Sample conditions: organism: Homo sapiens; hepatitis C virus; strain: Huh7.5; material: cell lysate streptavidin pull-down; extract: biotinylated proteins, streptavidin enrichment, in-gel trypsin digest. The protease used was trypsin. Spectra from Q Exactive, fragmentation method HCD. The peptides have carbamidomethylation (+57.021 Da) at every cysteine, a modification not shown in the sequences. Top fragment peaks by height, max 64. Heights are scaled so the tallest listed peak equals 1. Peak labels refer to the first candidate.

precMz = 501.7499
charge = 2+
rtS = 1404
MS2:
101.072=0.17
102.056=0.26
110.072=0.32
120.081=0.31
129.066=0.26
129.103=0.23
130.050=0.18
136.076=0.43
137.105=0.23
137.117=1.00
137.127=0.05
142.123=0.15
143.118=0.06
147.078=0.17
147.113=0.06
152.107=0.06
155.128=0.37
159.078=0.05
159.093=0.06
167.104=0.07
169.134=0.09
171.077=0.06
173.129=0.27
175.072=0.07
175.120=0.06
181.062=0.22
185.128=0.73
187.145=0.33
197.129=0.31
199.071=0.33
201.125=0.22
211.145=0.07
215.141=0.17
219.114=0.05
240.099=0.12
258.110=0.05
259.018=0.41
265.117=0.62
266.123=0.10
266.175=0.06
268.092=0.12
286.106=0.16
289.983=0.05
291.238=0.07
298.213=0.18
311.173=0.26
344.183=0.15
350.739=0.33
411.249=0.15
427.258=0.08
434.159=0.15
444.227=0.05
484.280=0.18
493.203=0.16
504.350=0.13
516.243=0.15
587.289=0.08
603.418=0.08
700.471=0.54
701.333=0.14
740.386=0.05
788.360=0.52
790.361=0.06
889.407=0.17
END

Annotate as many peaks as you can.
185.128 = y1, 298.213 = y2, 427.258 = y3, 587.289 = y4, 701.333 = y5, 788.360 = y6, 889.407 = y7, 215.141 = b2, 197.129 = b2-H2O, 187.145 = a2, 102.056 = immonium E

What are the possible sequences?
- LTSNCEIR(+10.01) - 0.99